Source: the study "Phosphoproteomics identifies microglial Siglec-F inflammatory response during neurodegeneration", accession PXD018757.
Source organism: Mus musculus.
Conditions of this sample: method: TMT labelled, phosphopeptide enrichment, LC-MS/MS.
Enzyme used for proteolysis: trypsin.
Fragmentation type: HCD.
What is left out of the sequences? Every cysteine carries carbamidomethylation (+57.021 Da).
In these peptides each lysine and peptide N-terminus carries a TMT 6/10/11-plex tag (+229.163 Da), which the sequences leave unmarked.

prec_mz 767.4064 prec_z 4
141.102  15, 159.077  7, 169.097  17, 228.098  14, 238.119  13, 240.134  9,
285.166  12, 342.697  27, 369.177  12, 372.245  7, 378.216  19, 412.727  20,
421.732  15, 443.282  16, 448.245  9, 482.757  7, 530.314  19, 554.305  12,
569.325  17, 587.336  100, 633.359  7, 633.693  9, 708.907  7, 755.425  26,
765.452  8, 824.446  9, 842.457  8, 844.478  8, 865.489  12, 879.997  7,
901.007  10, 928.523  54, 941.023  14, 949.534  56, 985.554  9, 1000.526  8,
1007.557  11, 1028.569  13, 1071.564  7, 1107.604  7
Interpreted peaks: 1107.604 -> y9; 554.305 -> y9++; 372.245 -> b2 +AA; 443.282 -> b3 +A; 530.314 -> b4 +S; 587.336 -> b5 +G; 755.425 -> b7 +PA; 842.457 -> b8 +S; 1000.526 -> b10 +AS; 1071.564 -> b11 +A; 708.907 -> y12-H3PO4++; 765.452 -> y13-H3PO4++; 865.489 -> y15-H3PO4++; 901.007 -> y16-H3PO4++; 949.534 -> y17-H3PO4++; 1028.569 -> y19-H3PO4++; 569.325 -> b5-H2O; 824.446 -> b8-H2O; 141.102 -> internal-PA-CO; 159.077 -> internal-AS; 169.097 -> internal-PA; 240.134 -> internal-APA; 369.177 -> internal-PAAE
Best hit: AAASGPASASAPAAEILLT[Phospho]PAREERPPR
Reliability: 0.99
Elemental formula: C126[13C]4H218N38[15N]O44P | Precursor mass error: +3.4 ppm | Share of listed intensity explained: 61% | Bonds covered: 9 of 27 | Species: Mus musculus | Residues whose order the peaks leave open: A1-A2, P6-A7, A9-S10, P12-T19, P20-R28